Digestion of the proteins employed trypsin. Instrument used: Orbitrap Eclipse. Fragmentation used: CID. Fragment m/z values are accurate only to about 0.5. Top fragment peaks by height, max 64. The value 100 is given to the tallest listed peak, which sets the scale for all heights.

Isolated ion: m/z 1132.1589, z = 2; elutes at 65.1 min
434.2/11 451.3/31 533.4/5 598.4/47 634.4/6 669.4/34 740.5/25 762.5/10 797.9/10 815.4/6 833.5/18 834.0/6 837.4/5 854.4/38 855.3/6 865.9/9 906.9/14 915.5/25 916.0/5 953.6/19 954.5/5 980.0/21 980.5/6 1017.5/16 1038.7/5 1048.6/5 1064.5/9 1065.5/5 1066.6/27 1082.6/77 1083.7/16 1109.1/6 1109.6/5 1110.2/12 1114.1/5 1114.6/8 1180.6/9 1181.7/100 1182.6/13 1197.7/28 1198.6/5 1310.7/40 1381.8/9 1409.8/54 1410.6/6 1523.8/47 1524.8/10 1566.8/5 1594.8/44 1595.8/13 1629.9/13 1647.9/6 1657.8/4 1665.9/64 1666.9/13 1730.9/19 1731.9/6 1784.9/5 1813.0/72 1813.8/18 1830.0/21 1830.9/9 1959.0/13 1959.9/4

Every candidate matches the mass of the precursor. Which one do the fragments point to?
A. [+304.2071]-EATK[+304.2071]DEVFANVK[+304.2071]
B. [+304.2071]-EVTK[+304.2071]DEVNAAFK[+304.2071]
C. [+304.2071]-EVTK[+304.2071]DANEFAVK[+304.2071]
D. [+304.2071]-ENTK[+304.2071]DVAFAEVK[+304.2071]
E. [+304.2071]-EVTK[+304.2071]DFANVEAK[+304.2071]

[+304.2071]-EVTK[+304.2071]DEVNAAFK[+304.2071], candidate B. Matching the b and y ions to the spectrum gives 10 for A, 29 for B, 16 for C, 7 for D and 16 for E.

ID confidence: 99%
Marked peaks:
434.2  b1
451.3  y1
533.4  b2
598.4  y2
634.4  b3
669.4  y3
740.5  y4
762.5  b8 2+
797.9  b9 2+
815.4  y9 2+
833.5  b10 2+
837.4  y5-NH3
854.4  y5
855.3  y5 isotope
865.9  y10 2+
915.5  y11 2+
953.6  y6
954.5  y6 isotope
1038.7  a4
1048.6  b4-H2O
1064.5  y7-H2O
1066.6  b4
1082.6  y7
1083.7  y7 isotope
1180.6  y8-NH3
1181.7  b5
1182.6  b5 isotope
1197.7  y8
1198.6  y8 isotope
1310.7  b6
1381.8  a7
1409.8  b7
1523.8  b8
1524.8  b8 isotope
1566.8  a9
1594.8  b9
1595.8  b9 isotope
1629.9  y9
1647.9  b10-H2O
1665.9  b10
1666.9  b10 isotope
1730.9  y10
1731.9  y10 isotope
1784.9  a11
1813.0  b11
1813.8  b11 isotope
1830.0  y11
1830.9  y11 isotope